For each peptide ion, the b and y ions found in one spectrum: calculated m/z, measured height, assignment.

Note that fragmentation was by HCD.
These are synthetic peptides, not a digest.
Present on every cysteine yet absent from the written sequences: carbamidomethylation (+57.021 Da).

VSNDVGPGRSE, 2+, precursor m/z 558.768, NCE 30
- {148.06, 4} <y(1)+>
- {187.11, 10} <b(2)+>
- {235.09, 3} <y(2)+>
- {301.15, 3} <b(3)+>
- {416.18, 30} <b(4)+>
- {448.22, 2} <y(4)+>
- {465.72, 2} <y(9)++>
- {509.23, 3} <y(10)++>
- {515.25, 6} <b(5)+>
- {545.27, 25} <y(5)+>
- {602.29, 100} <y(6)+>
- {701.36, 25} <y(7)+>
- {816.38, 12} <y(8)+>
- {882.44, 2} <b(9)+>
- {930.43, 13} <y(9)+>
- {1017.46, 15} <y(10)+>

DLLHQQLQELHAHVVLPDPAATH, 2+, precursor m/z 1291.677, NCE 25
- {156.08, 4} <y(1)+>
- {257.12, 4} <y(2)+>
- {328.16, 3} <y(3)+>
- {479.26, 4} <b(4)+>
- {496.25, 100} <y(5)+>
- {607.32, 4} <b(5)+>
- {611.28, 2} <y(6)+>
- {708.33, 43} <y(7)+>
- {735.38, 4} <b(6)+>
- {821.42, 23} <y(8)+>
- {848.46, 5} <b(7)+>
- {881.47, 2} <b(15)++>
- {920.48, 10} <y(9)+>
- {938.02, 5} <b(16)++>
- {976.52, 2} <b(8)+>
- {1019.55, 5} <y(10)+>
- {1044.06, 10} <b(18)++>
- {1052.55, 3} <y(19)++>
- {1105.56, 5} <b(9)+>
- {1121.08, 8} <y(20)++>
- {1128.10, 7} <b(20)++>
- {1156.61, 5} <y(11)+>
- {1163.62, 11} <b(21)++>
- {1177.62, 2} <y(21)++>
- {1214.14, 14} <b(22)++>
- {1218.65, 5} <b(10)+>
- {1227.65, 5} <y(12)+>
- {1234.16, 12} <y(22)++>
- {1355.71, 4} <b(11)+>
- {1364.71, 4} <y(13)+>
- {1477.79, 2} <y(14)+>

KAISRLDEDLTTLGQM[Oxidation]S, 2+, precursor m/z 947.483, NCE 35
- {200.14, 6} <b(2)+>
- {253.09, 100} <y(2)+>
- {313.22, 6} <b(3)+>
- {381.14, 8} <y(3)+>
- {438.17, 14} <y(4)+>
- {514.77, 21} <b(9)++>
- {551.25, 10} <y(5)+>
- {556.36, 9} <b(5)+>
- {571.31, 13} <b(10)++>
- {621.84, 12} <b(11)++>
- {652.30, 6} <y(6)+>
- {672.36, 20} <b(12)++>
- {728.90, 6} <b(13)++>
- {784.47, 43} <b(7)+>
- {821.44, 8} <b(15)++>
- {913.51, 12} <b(8)+>
- {1028.54, 78} <b(9)+>
- {1141.62, 19} <b(10)+>
- {1242.67, 10} <b(11)+>
- {1343.72, 10} <b(12)+>
- {1456.80, 6} <b(13)+>
- {1513.82, 10} <b(14)+>